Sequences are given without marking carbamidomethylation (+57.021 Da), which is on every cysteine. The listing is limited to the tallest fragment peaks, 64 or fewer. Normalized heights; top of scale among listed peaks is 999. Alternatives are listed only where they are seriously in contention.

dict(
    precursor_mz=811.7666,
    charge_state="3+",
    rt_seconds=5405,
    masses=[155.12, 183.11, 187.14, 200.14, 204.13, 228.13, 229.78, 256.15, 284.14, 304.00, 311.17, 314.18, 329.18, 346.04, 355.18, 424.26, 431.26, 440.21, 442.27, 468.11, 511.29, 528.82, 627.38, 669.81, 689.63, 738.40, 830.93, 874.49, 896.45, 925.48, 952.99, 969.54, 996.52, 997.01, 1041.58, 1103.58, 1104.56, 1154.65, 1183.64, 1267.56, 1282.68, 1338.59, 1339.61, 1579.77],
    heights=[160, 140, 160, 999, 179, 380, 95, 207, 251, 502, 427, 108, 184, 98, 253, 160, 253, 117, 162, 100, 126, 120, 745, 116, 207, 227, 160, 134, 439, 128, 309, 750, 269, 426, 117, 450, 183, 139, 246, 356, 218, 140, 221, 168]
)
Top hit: NITLSLMANPSHLEAVDPVVQGK
Estimated probability: 99%
Other candidates: -
PTMs: none; Calculated mass: 2432.2733 Da; Explained intensity: 50%; Bonds covered: 11 of 22; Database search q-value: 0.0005; From protein: 2-oxoglutarate dehydrogenase-like, mitochondrial (ogdhl, E7FGK9); Species: Danio rerio; Neutral mass: 2432.278 Da; Stretches of unproven order: N1-I2, A8-N9, P10-H12, L13-D17, P18-V19, V20-Q21, G22-K23
Fragment matches:
| m/z | ion |
|---|---|
| 200.14 | a2 |
| 204.13 | y2 |
| 228.13 | b2 |
| 311.17 | b3-H2O |
| 314.18 | y3-H2O |
| 329.18 | b3 |
| 424.26 | b4-H2O |
| 431.26 | y4 |
| 442.27 | b4 |
| 511.29 | b5-H2O |
| 627.38 | y6 |
| 738.40 | y14++ |
| 830.93 | y16++ |
| 896.45 | y17++ |
| 952.99 | y18++ |
| 996.52 | y19++ |
| 1103.58 | y21++ |
| 1154.65 | y11 |

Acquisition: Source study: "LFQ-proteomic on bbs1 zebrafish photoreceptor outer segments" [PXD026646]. The specimen is from Danio rerio. The sample: material: photoreceptor outer segments (retina); genotype: wild type sibling; time: adult, 5 months; extract: sucrose gradient enriched outer segments. For digestion, trypsin was used. Data were collected with HCD fragmentation on Q Exactive HF.